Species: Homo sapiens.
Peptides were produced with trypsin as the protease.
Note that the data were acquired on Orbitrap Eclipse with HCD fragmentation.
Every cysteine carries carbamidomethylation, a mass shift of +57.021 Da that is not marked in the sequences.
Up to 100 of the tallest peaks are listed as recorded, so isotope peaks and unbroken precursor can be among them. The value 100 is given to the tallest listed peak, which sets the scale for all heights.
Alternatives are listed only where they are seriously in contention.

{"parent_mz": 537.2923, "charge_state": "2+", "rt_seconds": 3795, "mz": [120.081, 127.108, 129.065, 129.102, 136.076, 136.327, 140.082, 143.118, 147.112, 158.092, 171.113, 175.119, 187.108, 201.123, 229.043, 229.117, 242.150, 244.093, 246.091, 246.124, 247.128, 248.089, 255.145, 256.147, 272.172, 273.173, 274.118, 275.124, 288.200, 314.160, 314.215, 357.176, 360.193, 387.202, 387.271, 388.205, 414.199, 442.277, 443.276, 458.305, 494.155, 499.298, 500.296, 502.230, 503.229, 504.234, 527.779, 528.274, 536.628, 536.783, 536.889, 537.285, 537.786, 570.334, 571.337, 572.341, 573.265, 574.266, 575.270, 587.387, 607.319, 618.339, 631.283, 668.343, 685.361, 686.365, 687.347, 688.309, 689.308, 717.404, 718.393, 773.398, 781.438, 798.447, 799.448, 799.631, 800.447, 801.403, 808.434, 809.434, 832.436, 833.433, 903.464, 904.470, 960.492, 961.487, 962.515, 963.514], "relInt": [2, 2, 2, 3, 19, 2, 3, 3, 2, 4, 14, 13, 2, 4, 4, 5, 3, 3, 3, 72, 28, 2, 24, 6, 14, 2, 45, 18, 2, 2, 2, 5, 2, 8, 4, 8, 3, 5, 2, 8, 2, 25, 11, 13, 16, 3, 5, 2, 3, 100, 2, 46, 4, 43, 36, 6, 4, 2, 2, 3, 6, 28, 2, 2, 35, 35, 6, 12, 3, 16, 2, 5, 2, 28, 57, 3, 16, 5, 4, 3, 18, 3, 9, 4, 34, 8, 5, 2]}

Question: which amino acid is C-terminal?
Arginine (R).

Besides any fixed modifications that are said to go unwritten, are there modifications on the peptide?
Nope.

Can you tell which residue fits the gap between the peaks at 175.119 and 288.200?
Observed 113.081, residue mass 113.084, matched to leucine or isoleucine (L/I).

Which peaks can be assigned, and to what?
960.492 y9, 618.339 y5, 832.436 y7, 717.404 y6, 171.113 b2, 175.119 y1, 903.464 y8, 458.305 y4, 961.487 y9 isotope, 357.176 b4, 158.092 y1-NH3, 904.470 y8 isotope, 387.271 y3, 143.118 a2, 242.150 b3, 833.433 y7 isotope, 244.093 GAD internal, 288.200 y2

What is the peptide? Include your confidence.
- LGADVCAVLR - secure

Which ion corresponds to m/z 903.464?
m/z 903.464 is labelled y8, which refers to the last 8 residues (ADVCAVLR), charge 1+.

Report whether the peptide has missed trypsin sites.
Zero.